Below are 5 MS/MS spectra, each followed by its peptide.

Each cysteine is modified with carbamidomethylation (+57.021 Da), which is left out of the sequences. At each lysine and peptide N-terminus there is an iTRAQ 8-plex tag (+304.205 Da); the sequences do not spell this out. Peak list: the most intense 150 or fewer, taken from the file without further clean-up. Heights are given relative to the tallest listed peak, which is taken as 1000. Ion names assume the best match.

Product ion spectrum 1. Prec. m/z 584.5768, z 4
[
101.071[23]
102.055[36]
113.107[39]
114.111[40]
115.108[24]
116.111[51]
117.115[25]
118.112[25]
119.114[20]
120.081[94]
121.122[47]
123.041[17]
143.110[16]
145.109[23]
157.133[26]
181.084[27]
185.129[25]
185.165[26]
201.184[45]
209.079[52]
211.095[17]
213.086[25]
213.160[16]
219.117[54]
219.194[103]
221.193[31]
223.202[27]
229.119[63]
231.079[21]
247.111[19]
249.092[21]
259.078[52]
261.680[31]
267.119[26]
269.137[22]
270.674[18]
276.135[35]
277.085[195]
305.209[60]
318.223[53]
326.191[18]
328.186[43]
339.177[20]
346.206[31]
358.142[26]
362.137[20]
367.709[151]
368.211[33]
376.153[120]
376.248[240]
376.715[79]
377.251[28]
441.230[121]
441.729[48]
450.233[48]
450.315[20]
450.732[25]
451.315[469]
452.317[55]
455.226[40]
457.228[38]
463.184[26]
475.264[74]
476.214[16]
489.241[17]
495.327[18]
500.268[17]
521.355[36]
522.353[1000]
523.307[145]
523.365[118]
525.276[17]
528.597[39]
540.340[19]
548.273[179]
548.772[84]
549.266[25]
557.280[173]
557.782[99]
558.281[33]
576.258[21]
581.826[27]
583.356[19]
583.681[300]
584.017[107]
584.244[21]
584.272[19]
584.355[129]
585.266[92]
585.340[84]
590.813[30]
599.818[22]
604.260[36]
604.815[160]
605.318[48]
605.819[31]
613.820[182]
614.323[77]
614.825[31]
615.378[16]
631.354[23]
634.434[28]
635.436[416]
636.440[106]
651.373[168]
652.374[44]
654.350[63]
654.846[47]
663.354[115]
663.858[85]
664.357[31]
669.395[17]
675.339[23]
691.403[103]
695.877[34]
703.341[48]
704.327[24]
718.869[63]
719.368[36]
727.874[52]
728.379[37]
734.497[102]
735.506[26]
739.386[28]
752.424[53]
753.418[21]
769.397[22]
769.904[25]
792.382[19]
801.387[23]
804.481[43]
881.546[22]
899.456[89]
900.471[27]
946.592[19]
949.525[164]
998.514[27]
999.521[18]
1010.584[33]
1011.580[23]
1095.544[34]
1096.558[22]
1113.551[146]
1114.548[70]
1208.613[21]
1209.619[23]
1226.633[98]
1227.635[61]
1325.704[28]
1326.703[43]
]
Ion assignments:
* 451.32 = y1
* 522.35 = y2
* 261.68 = y2++
* 635.44 = y3
* 318.22 = y3++
* 734.50 = y4
* 881.55 = y5
* 1010.58 = y6
* 376.25 = b1
* 651.37 = b3
* 752.42 = b4
* 899.46 = b5
* 998.51 = b6
* 1113.55 = b7
* 1226.63 = b8
* 1325.70 = b9
* 1095.54 = b7-H2O
* 1208.61 = b8-H2O
* 1209.62 = b8-NH3
* 495.33 = a2
* 157.13 = LA-CO internal
* 185.13 = LA internal
* 185.17 = LV-CO internal
* 213.16 = LV internal
* 219.12 = M(ox)V-CO internal
* 229.12 = DL internal
* 247.11 = M(ox)V internal
* 276.14 = FQ internal
* 277.09 = EM(ox) internal
* 328.19 = VDL internal
* 358.14 = VEM(ox)-H2O internal
* 362.14 = M(ox)VD internal
* 376.15 = VEM(ox) internal
* 457.23 = DLVE internal
* 463.18 = TM(ox)VD internal
* 476.21 = QTM(ox)V internal
* 101.07 = imm Q
* 102.06 = imm E
* 305.21 = whole tag
* 113.11 = tag reporter
* 114.11 = tag reporter
* 115.11 = tag reporter
* 116.11 = tag reporter
* 117.12 = tag reporter
* 118.11 = tag reporter
* 119.11 = tag reporter
* 121.12 = tag reporter
* 377.25 = b1 isotope
* 452.32 = y1 isotope
* 636.44 = y3 isotope
* 652.37 = b3 isotope
* 735.51 = y4 isotope
* 999.52 = b6 isotope
* 1011.58 = y6 isotope
* 1114.55 = b7 isotope
* 1227.64 = b8 isotope
* 1326.70 = b9 isotope
Candidate: AFQTM(ox)VDLVEM(ox)VLAK
Match confidence: almost certain, 99%

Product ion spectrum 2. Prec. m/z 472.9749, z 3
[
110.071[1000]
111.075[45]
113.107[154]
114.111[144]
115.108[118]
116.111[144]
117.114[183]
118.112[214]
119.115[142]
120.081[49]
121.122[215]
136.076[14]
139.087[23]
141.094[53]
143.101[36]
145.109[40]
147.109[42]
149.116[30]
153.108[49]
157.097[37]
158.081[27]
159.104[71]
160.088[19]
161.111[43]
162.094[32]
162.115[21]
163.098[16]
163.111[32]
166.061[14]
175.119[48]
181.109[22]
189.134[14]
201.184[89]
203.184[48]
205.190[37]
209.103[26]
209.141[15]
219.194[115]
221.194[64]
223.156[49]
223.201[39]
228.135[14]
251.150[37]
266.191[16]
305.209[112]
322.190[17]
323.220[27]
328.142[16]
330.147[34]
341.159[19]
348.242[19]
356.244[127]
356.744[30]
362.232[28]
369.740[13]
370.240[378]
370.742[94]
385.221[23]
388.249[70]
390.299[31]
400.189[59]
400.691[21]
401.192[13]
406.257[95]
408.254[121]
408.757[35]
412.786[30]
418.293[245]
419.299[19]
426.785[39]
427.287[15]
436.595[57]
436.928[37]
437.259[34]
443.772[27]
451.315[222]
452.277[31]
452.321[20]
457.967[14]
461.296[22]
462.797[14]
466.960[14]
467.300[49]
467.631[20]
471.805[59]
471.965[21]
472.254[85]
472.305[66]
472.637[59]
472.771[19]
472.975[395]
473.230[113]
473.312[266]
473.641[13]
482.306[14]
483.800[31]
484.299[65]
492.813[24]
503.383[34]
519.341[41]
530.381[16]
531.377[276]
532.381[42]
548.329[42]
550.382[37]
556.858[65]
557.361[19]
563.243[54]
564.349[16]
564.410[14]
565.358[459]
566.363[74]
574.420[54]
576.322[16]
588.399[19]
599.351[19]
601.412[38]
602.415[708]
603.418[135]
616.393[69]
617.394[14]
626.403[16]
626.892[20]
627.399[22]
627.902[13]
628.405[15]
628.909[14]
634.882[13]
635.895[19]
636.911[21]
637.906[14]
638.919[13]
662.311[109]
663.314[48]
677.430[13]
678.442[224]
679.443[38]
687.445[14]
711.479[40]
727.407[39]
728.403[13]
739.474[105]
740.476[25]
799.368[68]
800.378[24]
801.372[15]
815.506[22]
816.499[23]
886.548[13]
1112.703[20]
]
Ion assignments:
* 451.32 = y1
* 565.36 = y2
* 678.44 = y3
* 815.51 = y4
* 408.25 = y4++
* 443.77 = y5++
* 418.29 = b1
* 531.38 = b2
* 602.42 = b3
* 739.47 = b4
* 370.24 = b4++
* 426.79 = b5++
* 483.80 = b6++
* 548.33 = y2-NH3
* 390.30 = a1
* 503.38 = a2
* 574.42 = a3
* 711.48 = a4
* 467.30 = parent-NH3+++
* 472.98 = parent+++
* 181.11 = AH-CO internal
* 209.10 = AH internal
* 223.16 = HI-CO internal
* 228.14 = IN internal
* 251.15 = HI internal
* 110.07 = imm H
* 305.21 = whole tag
* 113.11 = tag reporter
* 114.11 = tag reporter
* 115.11 = tag reporter
* 116.11 = tag reporter
* 117.11 = tag reporter
* 118.11 = tag reporter
* 119.12 = tag reporter
* 121.12 = tag reporter
* 111.08 = imm H isotope
* 370.74 = b4++ isotope
* 408.76 = y4++ isotope
* 419.30 = b1 isotope
* 427.29 = b5++ isotope
* 452.32 = y1 isotope
* 467.63 = parent-NH3+++ isotope
* 473.31 = parent+++ isotope
* 532.38 = b2 isotope
* 566.36 = y2 isotope
* 603.42 = b3 isotope
* 679.44 = y3 isotope
* 740.48 = b4 isotope
Candidate: LLAHINK
Match confidence: almost certain, 99%

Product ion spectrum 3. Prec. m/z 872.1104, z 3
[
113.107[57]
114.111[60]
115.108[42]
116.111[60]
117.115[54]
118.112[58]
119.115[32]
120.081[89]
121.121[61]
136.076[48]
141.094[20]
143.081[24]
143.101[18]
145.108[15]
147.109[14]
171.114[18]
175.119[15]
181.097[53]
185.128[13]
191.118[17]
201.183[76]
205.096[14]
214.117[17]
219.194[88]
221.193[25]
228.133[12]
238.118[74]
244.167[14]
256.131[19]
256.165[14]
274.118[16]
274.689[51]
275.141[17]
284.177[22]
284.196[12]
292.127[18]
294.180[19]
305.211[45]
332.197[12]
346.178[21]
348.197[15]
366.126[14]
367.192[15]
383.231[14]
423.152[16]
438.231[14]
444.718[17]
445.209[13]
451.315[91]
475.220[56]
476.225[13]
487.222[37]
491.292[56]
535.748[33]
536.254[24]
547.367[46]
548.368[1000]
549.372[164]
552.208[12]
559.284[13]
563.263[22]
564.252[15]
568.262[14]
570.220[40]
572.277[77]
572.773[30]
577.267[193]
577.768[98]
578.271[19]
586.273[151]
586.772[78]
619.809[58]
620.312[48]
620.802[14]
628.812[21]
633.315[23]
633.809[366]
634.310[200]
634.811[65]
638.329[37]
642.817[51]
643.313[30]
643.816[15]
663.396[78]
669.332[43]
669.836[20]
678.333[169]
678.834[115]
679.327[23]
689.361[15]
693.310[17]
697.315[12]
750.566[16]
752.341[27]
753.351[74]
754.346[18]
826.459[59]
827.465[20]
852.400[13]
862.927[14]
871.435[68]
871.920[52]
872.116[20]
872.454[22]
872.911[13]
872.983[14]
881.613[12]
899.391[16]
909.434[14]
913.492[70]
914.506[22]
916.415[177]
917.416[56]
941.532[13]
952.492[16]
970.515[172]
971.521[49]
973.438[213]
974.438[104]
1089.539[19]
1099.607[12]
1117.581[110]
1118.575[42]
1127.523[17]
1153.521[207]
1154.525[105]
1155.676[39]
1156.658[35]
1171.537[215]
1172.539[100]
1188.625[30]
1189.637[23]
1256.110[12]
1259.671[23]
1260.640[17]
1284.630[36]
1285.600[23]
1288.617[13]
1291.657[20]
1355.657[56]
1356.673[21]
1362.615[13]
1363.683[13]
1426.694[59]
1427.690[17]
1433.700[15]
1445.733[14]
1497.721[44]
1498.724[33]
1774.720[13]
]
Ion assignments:
* 451.32 = y1
* 548.37 = y2
* 274.69 = y2++
* 663.40 = y3
* 332.20 = y3++
* 826.46 = y4
* 913.49 = y5
* 970.52 = y6
* 1117.58 = y7
* 1188.63 = y8
* 491.29 = b1
* 638.33 = b2
* 753.35 = b3
* 916.42 = b4
* 973.44 = b5
* 1171.54 = b7
* 1284.63 = b8
* 1355.66 = b9
* 1426.69 = b10
* 1497.72 = b11
* 952.49 = y6-H2O
* 909.43 = b5-CH4SO
* 1153.52 = b7-H2O
* 1291.66 = b9-CH4SO
* 143.08 = AA internal
* 185.13 = IA internal
* 205.10 = FG internal
* 214.12 = AAA internal
* 238.12 = GPT-H2O internal
* 256.13 = GPT internal
* 256.17 = IAA internal
* 274.12 = FGS-H2O internal
* 292.13 = FGS internal
* 366.13 = SYD internal
* 383.23 = PTIA internal
* 423.15 = GSYD internal
* 136.08 = imm Y
* 305.21 = whole tag
* 113.11 = tag reporter
* 114.11 = tag reporter
* 115.11 = tag reporter
* 116.11 = tag reporter
* 117.12 = tag reporter
* 118.11 = tag reporter
* 119.12 = tag reporter
* 121.12 = tag reporter
* 549.37 = y2 isotope
* 827.47 = y4 isotope
* 917.42 = b4 isotope
* 971.52 = y6 isotope
* 974.44 = b5 isotope
* 1118.58 = y7 isotope
* 1154.53 = b7-H2O isotope
* 1172.54 = b7 isotope
* 1189.64 = y8 isotope
* 1427.69 = b10 isotope
* 1498.72 = b11 isotope
Candidate: WM(ox)DYGPTIAAAFGSYDPK
Match confidence: almost certain, 99%

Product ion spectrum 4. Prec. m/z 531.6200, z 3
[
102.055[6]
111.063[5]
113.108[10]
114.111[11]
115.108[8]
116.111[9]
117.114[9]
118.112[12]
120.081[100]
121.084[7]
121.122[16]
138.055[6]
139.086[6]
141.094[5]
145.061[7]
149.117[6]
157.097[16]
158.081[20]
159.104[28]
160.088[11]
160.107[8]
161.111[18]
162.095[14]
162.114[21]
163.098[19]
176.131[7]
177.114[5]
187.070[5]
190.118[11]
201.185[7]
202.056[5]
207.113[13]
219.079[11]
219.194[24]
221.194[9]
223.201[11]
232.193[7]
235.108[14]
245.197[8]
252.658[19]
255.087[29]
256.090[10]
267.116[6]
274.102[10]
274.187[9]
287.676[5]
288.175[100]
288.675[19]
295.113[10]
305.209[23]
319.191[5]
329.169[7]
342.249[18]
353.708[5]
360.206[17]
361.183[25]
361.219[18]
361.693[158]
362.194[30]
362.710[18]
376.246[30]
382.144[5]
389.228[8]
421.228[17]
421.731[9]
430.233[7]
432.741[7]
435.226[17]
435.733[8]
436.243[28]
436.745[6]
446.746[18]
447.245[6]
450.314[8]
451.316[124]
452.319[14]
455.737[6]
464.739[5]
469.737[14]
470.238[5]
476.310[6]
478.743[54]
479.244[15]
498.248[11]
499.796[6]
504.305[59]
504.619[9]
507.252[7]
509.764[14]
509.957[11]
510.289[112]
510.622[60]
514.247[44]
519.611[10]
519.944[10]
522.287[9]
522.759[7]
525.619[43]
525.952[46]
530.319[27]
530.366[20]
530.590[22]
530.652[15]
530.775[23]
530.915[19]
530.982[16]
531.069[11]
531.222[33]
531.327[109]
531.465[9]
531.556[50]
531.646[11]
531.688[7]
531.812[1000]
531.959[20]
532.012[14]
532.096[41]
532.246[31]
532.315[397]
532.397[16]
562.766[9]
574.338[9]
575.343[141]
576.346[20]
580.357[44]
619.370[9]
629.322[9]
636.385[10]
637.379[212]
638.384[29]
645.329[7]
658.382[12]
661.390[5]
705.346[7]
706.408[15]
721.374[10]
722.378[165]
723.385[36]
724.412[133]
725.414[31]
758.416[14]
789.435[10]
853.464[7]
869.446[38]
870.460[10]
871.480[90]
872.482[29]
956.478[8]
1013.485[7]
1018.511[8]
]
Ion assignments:
* 451.32 = y1
* 580.36 = y2
* 637.38 = y3
* 319.19 = y3++
* 724.41 = y4
* 362.71 = y4++
* 871.48 = y5
* 436.24 = y5++
* 1018.51 = y6
* 509.76 = y6++
* 376.25 = b1
* 504.31 = b2
* 575.34 = b3
* 722.38 = b4
* 869.45 = b5
* 956.48 = b6
* 619.37 = y3-H2O
* 353.71 = y4-H2O++
* 853.46 = y5-H2O
* 658.38 = b4-CH4SO
* 705.35 = b4-NH3
* 476.31 = a2
* 510.29 = parent-CH4SO+++
* 525.62 = parent-H2O+++
* 145.06 = SG internal
* 187.07 = GE internal
* 207.11 = FS-CO internal
* 219.08 = AM(ox) internal
* 235.11 = FS internal
* 256.09 = SGE-H2O internal
* 274.10 = SGE internal
* 382.14 = M(ox)FS internal
* 102.06 = imm E
* 305.21 = whole tag
* 113.11 = tag reporter
* 114.11 = tag reporter
* 115.11 = tag reporter
* 116.11 = tag reporter
* 117.11 = tag reporter
* 118.11 = tag reporter
* 121.12 = tag reporter
* 436.75 = y5++ isotope
* 452.32 = y1 isotope
* 510.62 = parent-CH4SO+++ isotope
* 525.95 = parent-H2O+++ isotope
* 576.35 = b3 isotope
* 638.38 = y3 isotope
* 723.39 = b4 isotope
* 725.41 = y4 isotope
* 872.48 = y5 isotope
Candidate: AQAM(ox)FSGEK
Match confidence: almost certain, 99%

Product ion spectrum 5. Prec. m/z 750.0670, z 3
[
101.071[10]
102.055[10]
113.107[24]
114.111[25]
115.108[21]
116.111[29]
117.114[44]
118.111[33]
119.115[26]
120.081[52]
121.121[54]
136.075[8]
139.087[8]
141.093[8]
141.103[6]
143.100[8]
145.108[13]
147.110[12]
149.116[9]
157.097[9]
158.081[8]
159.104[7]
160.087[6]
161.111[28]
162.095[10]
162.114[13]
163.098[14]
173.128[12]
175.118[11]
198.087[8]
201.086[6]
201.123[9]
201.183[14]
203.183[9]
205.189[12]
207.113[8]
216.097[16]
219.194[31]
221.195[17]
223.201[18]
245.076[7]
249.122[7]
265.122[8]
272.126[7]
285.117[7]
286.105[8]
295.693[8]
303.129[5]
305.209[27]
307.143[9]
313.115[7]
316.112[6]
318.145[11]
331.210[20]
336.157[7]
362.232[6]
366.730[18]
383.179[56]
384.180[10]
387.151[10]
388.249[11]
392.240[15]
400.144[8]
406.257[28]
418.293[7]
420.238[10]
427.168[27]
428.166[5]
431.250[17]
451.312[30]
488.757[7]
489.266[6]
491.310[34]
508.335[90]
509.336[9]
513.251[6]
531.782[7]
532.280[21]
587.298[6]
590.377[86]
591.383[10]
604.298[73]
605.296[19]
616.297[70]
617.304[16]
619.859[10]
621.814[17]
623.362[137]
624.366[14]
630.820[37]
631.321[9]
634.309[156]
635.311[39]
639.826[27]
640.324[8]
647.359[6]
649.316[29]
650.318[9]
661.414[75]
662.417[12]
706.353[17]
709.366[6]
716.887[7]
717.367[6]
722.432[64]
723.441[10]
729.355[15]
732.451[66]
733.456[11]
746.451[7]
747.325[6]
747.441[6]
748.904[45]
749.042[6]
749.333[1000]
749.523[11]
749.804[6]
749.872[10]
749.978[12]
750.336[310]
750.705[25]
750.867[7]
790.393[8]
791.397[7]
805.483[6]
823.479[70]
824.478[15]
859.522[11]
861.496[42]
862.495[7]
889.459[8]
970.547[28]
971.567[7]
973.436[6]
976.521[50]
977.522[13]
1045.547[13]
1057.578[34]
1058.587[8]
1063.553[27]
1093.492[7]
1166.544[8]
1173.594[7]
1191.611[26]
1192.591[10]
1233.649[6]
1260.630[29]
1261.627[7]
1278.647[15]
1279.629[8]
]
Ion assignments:
* 451.31 = y1
* 508.34 = y2
* 623.36 = y3
* 722.43 = y4
* 823.48 = y5
* 970.55 = y6
* 1057.58 = y7
* 392.24 = b1
* 491.31 = b2
* 590.38 = b3
* 661.41 = b4
* 732.45 = b5
* 861.50 = b6
* 976.52 = b7
* 1063.55 = b8
* 1191.61 = b9
* 1278.65 = b10
* 1045.55 = b8-H2O
* 1173.59 = b9-H2O
* 1260.63 = b10-H2O
* 173.13 = TV-CO internal
* 198.09 = SQ-H2O internal
* 201.09 = AE internal
* 201.12 = TV internal
* 216.10 = SQ internal
* 245.08 = ED internal
* 249.12 = FT internal
* 285.12 = SQS-H2O internal
* 303.13 = SQS internal
* 316.11 = AED internal
* 387.15 = AAED internal
* 101.07 = imm Q
* 102.06 = imm E
* 305.21 = whole tag
* 113.11 = tag reporter
* 114.11 = tag reporter
* 115.11 = tag reporter
* 116.11 = tag reporter
* 117.11 = tag reporter
* 118.11 = tag reporter
* 119.12 = tag reporter
* 121.12 = tag reporter
* 509.34 = y2 isotope
* 591.38 = b3 isotope
* 624.37 = y3 isotope
* 662.42 = b4 isotope
* 723.44 = y4 isotope
* 733.46 = b5 isotope
* 824.48 = y5 isotope
* 862.50 = b6 isotope
* 977.52 = b7 isotope
* 1058.59 = y7 isotope
* 1261.63 = b10-H2O isotope
Candidate: SVVAAEDSQSFTVDGK
Match confidence: almost certain, 99%

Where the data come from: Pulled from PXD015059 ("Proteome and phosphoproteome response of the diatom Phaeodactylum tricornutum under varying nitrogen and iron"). The sample under study is from Phaeodactylum tricornutum. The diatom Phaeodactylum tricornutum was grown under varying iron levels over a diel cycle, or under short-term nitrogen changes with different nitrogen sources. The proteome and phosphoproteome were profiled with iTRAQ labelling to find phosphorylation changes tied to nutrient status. The digest was prepared with trypsin. Note that the instrument was LTQ Orbitrap Velos.